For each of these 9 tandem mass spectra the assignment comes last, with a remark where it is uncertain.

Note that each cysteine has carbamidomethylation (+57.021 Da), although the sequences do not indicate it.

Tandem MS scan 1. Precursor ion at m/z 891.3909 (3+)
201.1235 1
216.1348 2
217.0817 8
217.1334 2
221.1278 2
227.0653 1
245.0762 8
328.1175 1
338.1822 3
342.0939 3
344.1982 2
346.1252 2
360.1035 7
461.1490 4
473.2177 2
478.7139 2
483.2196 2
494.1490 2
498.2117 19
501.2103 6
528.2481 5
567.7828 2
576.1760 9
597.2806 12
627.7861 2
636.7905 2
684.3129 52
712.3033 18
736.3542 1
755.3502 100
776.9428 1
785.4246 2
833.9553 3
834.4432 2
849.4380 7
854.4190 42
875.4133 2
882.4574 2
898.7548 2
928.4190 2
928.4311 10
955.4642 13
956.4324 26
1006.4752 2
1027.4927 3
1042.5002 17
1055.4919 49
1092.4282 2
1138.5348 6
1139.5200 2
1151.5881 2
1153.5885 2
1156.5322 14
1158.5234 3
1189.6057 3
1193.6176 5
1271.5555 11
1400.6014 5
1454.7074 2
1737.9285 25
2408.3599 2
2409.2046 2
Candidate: TFDHPNPFVTDEDDSTVASVCYR [very high]
Molecular formula: C115H166N30O42S
Monoisotopic mass: 2671.1497 Da
Explained intensity: 82%
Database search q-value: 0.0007
Precursor neutral mass: 2671.151 Da
Annotated peaks: y2 at 338.1822 | y3 at 498.2117 | y4 at 597.2806 | y5 at 684.3129 | y6 at 755.3502 | y7 at 854.4190 | y8 at 955.4642 | y9 at 1042.5002 | b4 at 501.2103 | b6 at 712.3033 | b8 at 956.4324 | b8++ at 478.7139 | b9 at 1055.4919 | b9++ at 528.2481 | b10 at 1156.5322 | b11 at 1271.5555 | b12 at 1400.6014 | b10-H2O at 1138.5348 | b10-NH3 at 1139.5200 | a2 at 221.1278 | a8 at 928.4311 | a9 at 1027.4927 | internal VT at 201.1235 | internal TD at 217.0817 | internal DE-H2O at 227.0653 | internal DE at 245.0762 | internal DED-H2O at 342.0939 | internal PFV at 344.1982 | internal TDE at 346.1252 | internal DED at 360.1035 | internal TDED at 461.1490

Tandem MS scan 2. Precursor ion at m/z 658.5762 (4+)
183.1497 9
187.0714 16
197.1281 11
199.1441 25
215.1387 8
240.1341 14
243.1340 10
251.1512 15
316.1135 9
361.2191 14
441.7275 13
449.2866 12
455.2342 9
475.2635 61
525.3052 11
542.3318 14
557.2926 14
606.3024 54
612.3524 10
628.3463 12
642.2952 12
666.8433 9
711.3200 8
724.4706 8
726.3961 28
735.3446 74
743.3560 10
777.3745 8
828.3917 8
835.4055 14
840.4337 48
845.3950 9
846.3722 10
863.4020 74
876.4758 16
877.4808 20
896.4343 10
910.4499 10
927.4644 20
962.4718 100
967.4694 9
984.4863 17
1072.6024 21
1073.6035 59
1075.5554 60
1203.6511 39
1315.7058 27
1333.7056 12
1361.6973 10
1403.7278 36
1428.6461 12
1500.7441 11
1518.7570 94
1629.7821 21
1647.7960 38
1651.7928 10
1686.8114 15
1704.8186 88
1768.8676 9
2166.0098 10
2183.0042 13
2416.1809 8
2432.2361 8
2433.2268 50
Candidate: VVIHYNNSGEDAEKIVQEMNSVR [very high]
Molecular formula: C111H179N33O39S
Monoisotopic mass: 2630.2759 Da
Explained intensity: 72%
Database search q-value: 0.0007
Precursor neutral mass: 2630.276 Da
Annotated peaks: y3 at 361.2191 | y4 at 475.2635 | y5 at 606.3024 | y6 at 735.3446 | y7 at 863.4020 | y8 at 962.4718 | y9 at 1075.5554 | y10 at 1203.6511 | y11++ at 666.8433 | y12 at 1403.7278 | y13 at 1518.7570 | y14 at 1647.7960 | y15 at 1704.8186 | y16++ at 896.4343 | y19 at 2183.0042 | b2 at 199.1441 | b4 at 449.2866 | b5 at 612.3524 | b6 at 726.3961 | b7 at 840.4337 | b8 at 927.4644 | b9 at 984.4863 | b13 at 1428.6461 | b15++ at 835.4055 | y7-H2O at 845.3950 | y7-NH3 at 846.3722 | y13-H2O at 1500.7441 | y14-H2O at 1629.7821 | y15-H2O at 1686.8114 | b8-NH3 at 910.4499 | b8-H2O++ at 455.2342 | b9-NH3 at 967.4694 | b15-H2O at 1651.7928 | internal GE at 187.0714 | internal IH at 251.1512 | internal EDA at 316.1135

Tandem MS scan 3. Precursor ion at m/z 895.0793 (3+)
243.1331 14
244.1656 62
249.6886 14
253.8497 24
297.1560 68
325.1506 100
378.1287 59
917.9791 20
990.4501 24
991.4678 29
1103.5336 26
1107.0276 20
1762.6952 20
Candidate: (pyro)-QNVFDDFQAAANYLISHEYTEPK [low]
Precursor neutral mass: 2682.216 Da
Annotated peaks: y2 at 244.1656 | y8 at 990.4501 | y9 at 1103.5336 | b3 at 325.1506 | a3 at 297.1560 | internal FDD at 378.1287

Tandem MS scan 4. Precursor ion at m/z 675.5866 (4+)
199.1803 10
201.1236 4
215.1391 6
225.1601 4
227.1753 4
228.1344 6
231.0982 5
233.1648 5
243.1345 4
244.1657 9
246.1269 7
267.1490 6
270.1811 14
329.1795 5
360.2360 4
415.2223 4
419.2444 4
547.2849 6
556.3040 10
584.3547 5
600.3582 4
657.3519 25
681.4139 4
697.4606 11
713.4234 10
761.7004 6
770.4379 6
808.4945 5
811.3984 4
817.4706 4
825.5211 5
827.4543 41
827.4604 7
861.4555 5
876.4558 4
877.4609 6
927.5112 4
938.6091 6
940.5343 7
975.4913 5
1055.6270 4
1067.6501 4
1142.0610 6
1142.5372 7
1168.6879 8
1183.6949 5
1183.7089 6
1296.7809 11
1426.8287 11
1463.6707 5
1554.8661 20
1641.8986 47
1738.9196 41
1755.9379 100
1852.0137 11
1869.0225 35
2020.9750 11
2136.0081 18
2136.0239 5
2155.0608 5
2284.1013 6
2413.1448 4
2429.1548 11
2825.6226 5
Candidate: VGLFFDAGSRYETDSNLGITHMLR [high]
Molecular formula: C119H183N33O37S
Monoisotopic mass: 2698.3173 Da
Explained intensity: 24%
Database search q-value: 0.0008
Precursor neutral mass: 2698.317 Da
Annotated peaks: y3 at 419.2444 | y4 at 556.3040 | y5 at 657.3519 | y5++ at 329.1795 | y6 at 770.4379 | y7 at 827.4543 | y8 at 940.5343 | y17++ at 975.4913 | y18 at 2020.9750 | y19 at 2136.0081 | y20++ at 1142.0610 | y20+++ at 761.7004 | b3 at 270.1811 | y21-NH3 at 2413.1448

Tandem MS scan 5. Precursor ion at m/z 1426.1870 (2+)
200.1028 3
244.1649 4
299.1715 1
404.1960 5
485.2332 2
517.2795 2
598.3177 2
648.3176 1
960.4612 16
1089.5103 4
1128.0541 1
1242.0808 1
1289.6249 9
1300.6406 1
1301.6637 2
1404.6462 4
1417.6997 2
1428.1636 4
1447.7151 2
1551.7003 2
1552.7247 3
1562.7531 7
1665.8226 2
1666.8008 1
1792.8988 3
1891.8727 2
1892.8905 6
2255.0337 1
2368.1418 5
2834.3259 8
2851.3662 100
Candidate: AQVADINTMDKLFDSIEPNTMLCPK [very high]
Molecular formula: C122H199N31O41S3
Monoisotopic mass: 2850.3602 Da
Explained intensity: 81%
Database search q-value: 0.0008
Precursor neutral mass: 2850.359 Da
Annotated peaks: y2 at 244.1649 | y3 at 404.1960 | y4 at 517.2795 | y5 at 648.3176 | y8 at 960.4612 | y9 at 1089.5103 | y11 at 1289.6249 | y12 at 1404.6462 | y13 at 1551.7003 | y15 at 1792.8988 | b2 at 200.1028 | b3 at 299.1715 | b5 at 485.2332 | b6 at 598.3177 | b12 at 1300.6406 | b13 at 1447.7151 | b14 at 1562.7531 | prec at 2851.3662

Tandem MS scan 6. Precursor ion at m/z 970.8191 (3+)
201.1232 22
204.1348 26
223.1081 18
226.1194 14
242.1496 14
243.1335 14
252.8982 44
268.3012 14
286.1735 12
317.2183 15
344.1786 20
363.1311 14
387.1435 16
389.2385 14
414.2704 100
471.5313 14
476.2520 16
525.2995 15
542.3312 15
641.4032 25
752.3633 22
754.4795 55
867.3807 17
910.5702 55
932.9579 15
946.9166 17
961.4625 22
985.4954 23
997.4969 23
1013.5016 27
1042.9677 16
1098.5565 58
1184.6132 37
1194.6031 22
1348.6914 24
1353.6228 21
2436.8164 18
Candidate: IETFPSLETGEGFNADYEGVLVQPIGK [high]
Molecular formula: C132H200N30O44
Monoisotopic mass: 2909.4335 Da
Explained intensity: 40%
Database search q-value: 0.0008
Precursor neutral mass: 2909.435 Da
Annotated peaks: y2 at 204.1348 | y3 at 317.2183 | y4 at 414.2704 | y5 at 542.3312 | y6 at 641.4032 | y7 at 754.4795 | y9 at 910.5702 | y19++ at 997.4969 | b2 at 243.1335 | b3 at 344.1786 | y5-NH3 at 525.2995

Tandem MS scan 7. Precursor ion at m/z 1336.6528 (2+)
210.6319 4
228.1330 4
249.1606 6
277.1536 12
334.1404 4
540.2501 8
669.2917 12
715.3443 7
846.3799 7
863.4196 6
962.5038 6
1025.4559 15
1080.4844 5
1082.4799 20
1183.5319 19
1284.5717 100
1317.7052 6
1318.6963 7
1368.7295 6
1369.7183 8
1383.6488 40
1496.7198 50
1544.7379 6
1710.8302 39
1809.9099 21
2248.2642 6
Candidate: YLVQNNMVDVLVTTGGGIEEDFMK [high]
Molecular formula: C117H186N28O39S2
Monoisotopic mass: 2671.2873 Da
Explained intensity: 86%
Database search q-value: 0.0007
Precursor neutral mass: 2671.291 Da
Annotated peaks: y4 at 540.2501 | y5 at 669.2917 | y9 at 1025.4559 | y10 at 1082.4799 | y11 at 1183.5319 | y12 at 1284.5717 | y13 at 1383.6488 | y14 at 1496.7198 | y16 at 1710.8302 | y17 at 1809.9099 | b2 at 277.1536 | b7 at 863.4196 | b6-NH3 at 715.3443 | b7-NH3 at 846.3799 | a2 at 249.1606 | internal VQ at 228.1330

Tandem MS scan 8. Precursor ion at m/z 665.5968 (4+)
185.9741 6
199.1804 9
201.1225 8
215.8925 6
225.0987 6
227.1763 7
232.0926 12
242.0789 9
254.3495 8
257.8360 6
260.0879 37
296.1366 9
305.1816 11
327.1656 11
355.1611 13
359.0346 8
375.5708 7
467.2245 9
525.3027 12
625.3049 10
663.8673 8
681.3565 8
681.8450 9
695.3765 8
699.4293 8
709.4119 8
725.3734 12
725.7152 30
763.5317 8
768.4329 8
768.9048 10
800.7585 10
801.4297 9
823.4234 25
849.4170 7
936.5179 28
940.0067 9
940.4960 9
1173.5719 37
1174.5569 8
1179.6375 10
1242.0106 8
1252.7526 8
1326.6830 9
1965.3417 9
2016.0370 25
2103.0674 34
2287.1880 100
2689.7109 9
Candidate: DGSLLASHVDEPLFELLDKFQTGK [high]
Molecular formula: C120H187N29O39
Monoisotopic mass: 2658.3541 Da
Explained intensity: 57%
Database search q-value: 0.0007
Precursor neutral mass: 2658.358 Da
Annotated peaks: y3 at 305.1816 | y7 at 823.4234 | y8 at 936.5179 | y9++ at 525.3027 | y13++ at 768.4329 | y16++ at 940.0067 | y17 at 2016.0370 | y18 at 2103.0674 | y19+++ at 725.3734 | y20 at 2287.1880 | y21+++ at 800.7585 | b3 at 260.0879 | b3-H2O at 242.0789 | b4-H2O at 355.1611 | a3 at 232.0926 | internal LL-CO at 199.1804 | internal SL at 201.1225 | internal SH at 225.0987 | internal LL at 227.1763 | internal ASH at 296.1366

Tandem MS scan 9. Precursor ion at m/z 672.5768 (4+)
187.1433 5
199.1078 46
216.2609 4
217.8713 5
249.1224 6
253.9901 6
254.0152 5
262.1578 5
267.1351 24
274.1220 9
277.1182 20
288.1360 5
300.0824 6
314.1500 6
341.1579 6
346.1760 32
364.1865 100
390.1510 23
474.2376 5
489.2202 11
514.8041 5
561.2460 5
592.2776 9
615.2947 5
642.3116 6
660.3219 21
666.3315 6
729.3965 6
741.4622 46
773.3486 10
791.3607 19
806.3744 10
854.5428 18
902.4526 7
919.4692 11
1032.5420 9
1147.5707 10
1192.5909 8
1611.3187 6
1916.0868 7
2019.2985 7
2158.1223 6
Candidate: WTAMAVMLCLLENHTPNIPMPTF [high]
Molecular formula: C121H187N29O32S4
Monoisotopic mass: 2686.2780 Da
Explained intensity: 53%
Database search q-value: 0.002
Precursor neutral mass: 2686.278 Da
Annotated peaks: y2 at 267.1351 | y3 at 364.1865 | y5 at 592.2776 | b2 at 288.1360 | b5 at 561.2460 | b6 at 660.3219 | b7 at 791.3607 | y2-H2O at 249.1224 | y3-H2O at 346.1760 | b3-H2O at 341.1579 | b6-H2O at 642.3116 | b7-H2O at 773.3486 | internal TP at 199.1078 | internal LC at 274.1220

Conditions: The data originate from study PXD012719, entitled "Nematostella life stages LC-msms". The specimen is from Nematostella vectensis. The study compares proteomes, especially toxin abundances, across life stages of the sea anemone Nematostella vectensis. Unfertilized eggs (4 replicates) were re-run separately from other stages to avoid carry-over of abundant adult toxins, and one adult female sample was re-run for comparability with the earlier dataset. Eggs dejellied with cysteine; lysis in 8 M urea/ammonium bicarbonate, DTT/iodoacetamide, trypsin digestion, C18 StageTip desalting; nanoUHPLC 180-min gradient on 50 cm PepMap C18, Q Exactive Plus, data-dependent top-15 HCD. Digest: trypsin. Where isotope peaks gave a fragment's charge, it was converted to its singly charged m/z.